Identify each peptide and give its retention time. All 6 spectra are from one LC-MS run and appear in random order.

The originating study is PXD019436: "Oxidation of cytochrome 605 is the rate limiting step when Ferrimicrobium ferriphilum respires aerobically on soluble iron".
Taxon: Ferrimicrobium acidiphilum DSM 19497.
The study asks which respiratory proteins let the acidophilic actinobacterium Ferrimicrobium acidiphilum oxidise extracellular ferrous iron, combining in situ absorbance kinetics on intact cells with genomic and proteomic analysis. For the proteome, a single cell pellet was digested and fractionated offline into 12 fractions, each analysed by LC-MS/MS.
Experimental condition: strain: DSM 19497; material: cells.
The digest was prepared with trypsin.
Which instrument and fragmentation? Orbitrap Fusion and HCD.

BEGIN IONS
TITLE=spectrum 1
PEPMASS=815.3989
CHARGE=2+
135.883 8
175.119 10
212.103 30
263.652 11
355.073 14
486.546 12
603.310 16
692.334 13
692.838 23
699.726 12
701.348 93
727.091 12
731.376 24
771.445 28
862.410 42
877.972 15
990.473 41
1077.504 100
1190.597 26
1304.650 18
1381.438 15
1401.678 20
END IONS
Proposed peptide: IDPNLSQMQAQ[Deamidated]IDR - high
Assigned peaks: {"175.119": "y1", "603.310": "y5", "731.376": "y6", "862.410": "y7", "990.473": "y8", "1077.504": "y9", "1190.597": "y10", "1304.650": "y11", "1401.678": "y12", "701.348": "y12 2+", "692.334": "y12-H2O 2+", "692.838": "y12-NH3 2+", "212.103": "internal PN"}
RT (min): 33.1

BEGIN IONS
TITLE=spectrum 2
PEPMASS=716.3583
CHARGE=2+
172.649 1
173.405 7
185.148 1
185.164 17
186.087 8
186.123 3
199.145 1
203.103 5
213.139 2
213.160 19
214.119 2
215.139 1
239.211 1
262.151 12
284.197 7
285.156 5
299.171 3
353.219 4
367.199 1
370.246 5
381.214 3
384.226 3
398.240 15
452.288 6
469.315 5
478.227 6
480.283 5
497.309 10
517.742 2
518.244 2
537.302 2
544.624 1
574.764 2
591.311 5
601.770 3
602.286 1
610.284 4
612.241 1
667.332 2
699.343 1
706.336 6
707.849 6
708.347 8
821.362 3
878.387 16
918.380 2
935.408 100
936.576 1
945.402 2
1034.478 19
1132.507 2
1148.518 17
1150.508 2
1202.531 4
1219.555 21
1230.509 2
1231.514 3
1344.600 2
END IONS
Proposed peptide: VLANVGGDDITDSR - very high
Assigned peaks: {"262.151": "y2", "478.227": "y4", "591.311": "y5", "706.336": "y6", "821.362": "y7", "878.387": "y8", "935.408": "y9", "1034.478": "y10", "517.742": "y10 2+", "1148.518": "y11", "574.764": "y11 2+", "1219.555": "y12", "610.284": "y12 2+", "213.160": "b2", "284.197": "b3", "398.240": "b4", "497.309": "b5", "918.380": "y9-NH3", "1202.531": "y12-NH3", "601.770": "y12-NH3 2+", "381.214": "b4-NH3", "480.283": "b5-NH3", "537.302": "b6-NH3", "185.164": "a2", "370.246": "a4", "469.315": "a5", "707.849": "precursor-NH3 2+", "186.087": "internal AN", "186.123": "internal NV-CO", "214.119": "internal NV", "215.139": "internal IT", "285.156": "internal ANV", "299.171": "internal LAN", "518.244": "y10 2+ isotope", "708.347": "precursor-NH3 2+ isotope"}
RT (min): 26.0

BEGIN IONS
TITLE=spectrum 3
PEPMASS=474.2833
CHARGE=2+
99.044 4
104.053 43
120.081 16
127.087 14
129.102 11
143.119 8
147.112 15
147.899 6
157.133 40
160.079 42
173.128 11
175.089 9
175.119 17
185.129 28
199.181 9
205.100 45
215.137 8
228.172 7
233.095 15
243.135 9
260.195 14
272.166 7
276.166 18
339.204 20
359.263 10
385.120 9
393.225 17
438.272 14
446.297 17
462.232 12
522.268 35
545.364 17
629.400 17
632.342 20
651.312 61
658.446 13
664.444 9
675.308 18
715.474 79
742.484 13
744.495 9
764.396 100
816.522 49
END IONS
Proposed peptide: MTGLVSVLK - very high
Assigned peaks: {"147.112": "y1", "260.195": "y2", "359.263": "y3", "446.297": "y4", "545.364": "y5", "658.446": "y6", "715.474": "y7", "816.522": "y8", "233.095": "b2", "129.102": "y1-H2O", "215.137": "y4-NH3 2+", "205.100": "a2", "104.053": "M immonium"}
RT (min): 61.6

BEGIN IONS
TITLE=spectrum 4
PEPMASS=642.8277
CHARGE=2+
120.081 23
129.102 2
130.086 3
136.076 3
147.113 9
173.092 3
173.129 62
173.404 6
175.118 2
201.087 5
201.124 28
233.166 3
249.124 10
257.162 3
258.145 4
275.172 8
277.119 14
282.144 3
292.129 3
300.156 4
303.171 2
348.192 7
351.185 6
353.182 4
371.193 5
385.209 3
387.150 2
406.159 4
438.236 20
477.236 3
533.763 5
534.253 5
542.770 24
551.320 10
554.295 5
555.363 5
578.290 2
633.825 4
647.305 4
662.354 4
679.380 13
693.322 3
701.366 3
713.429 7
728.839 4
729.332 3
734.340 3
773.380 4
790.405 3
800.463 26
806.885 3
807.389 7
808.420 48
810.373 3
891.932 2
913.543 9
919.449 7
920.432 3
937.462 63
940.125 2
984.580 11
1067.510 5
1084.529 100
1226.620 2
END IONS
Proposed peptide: SLFEQ[Deamidated]QLYQK - very high
Assigned peaks: {"147.113": "y1", "275.172": "y2", "438.236": "y3", "551.320": "y4", "679.380": "y5", "808.420": "y6", "937.462": "y7", "1084.529": "y8", "542.770": "y8 2+", "201.124": "b2", "348.192": "b3", "477.236": "b4", "734.340": "b6", "129.102": "y1-H2O", "130.086": "y1-NH3", "257.162": "y2-H2O", "258.145": "y2-NH3", "662.354": "y5-NH3", "919.449": "y7-H2O", "920.432": "y7-NH3", "1067.510": "y8-NH3", "533.763": "y8-H2O 2+", "534.253": "y8-NH3 2+", "173.129": "a2", "633.825": "precursor-H2O 2+", "249.124": "internal FE-CO", "277.119": "internal FE", "292.129": "internal YQ", "371.193": "internal Q[Deamidated]QL", "387.150": "internal EQ[Deamidated]Q", "406.159": "internal FEQ[Deamidated]", "120.081": "F immonium", "136.076": "Y immonium"}
RT (min): 31.2

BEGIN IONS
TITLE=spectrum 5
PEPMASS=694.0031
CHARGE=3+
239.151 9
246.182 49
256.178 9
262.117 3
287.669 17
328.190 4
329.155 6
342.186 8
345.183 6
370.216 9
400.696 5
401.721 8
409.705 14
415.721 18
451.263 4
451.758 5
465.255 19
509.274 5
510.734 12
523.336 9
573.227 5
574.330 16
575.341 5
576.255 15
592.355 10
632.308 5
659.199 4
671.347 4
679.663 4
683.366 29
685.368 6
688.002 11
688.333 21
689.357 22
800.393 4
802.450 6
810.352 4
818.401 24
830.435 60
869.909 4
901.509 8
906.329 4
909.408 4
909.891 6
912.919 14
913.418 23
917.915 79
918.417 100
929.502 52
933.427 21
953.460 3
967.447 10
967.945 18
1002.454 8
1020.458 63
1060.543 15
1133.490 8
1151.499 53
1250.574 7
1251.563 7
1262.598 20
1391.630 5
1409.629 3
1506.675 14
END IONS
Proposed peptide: VRPVAC[Carbamidomethyl]FVMSDEN[Deamidated]GRDVK - very high
Assigned peaks: {"246.182": "y2", "574.330": "y5", "287.669": "y5 2+", "689.357": "y6", "345.183": "y6 2+", "818.401": "y7", "409.705": "y7 2+", "933.427": "y8", "1020.458": "y9", "510.734": "y9 2+", "1151.499": "y10", "576.255": "y10 2+", "1250.574": "y11", "912.919": "y16 2+", "256.178": "b2", "523.336": "b5", "683.366": "b6", "342.186": "b6 2+", "830.435": "b7", "415.721": "b7 2+", "929.502": "b8", "465.255": "b8 2+", "1060.543": "b9", "1262.598": "b11", "1506.675": "b13", "917.915": "b16 2+", "967.447": "b17 2+", "671.347": "y6-H2O", "800.393": "y7-H2O", "400.696": "y7-H2O 2+", "1002.454": "y9-H2O", "1133.490": "y10-H2O", "239.151": "b2-NH3", "909.408": "b16-NH3 2+", "901.509": "a8", "688.002": "precursor-H2O 3+", "688.333": "precursor-NH3 3+", "329.155": "internal N[Deamidated]GR", "913.418": "y16 2+ isotope", "918.417": "b16 2+ isotope", "967.945": "b17 2+ isotope"}
RT (min): 26.5

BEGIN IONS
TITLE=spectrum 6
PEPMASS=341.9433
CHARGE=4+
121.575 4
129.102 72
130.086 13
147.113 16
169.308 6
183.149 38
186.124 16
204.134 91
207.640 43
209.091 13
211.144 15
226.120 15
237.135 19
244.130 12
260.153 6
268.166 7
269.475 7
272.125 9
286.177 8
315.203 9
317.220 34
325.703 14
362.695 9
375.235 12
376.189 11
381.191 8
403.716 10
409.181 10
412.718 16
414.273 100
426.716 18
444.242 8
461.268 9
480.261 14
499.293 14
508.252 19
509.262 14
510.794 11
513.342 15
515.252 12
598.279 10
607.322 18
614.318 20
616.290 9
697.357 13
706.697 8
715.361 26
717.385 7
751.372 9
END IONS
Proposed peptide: TDKVGN[Deamidated]VHVPIGK - very high
Assigned peaks: {"147.113": "y1", "204.134": "y2", "317.220": "y3", "414.273": "y4", "207.640": "y4 2+", "513.342": "y5", "325.703": "y6 2+", "375.235": "y7 2+", "461.268": "y9 2+", "510.794": "y10 2+", "444.242": "b4", "616.290": "b6", "715.361": "b7", "426.716": "b8 2+", "129.102": "y1-H2O", "130.086": "y1-NH3", "186.124": "y2-H2O", "598.279": "b6-H2O", "697.357": "b7-H2O", "183.149": "internal PI-CO", "211.144": "internal PI", "237.135": "internal VH", "244.130": "internal DK", "268.166": "internal PIG", "272.125": "internal VGN[Deamidated]", "409.181": "internal GN[Deamidated]VH"}
RT (min): 22.4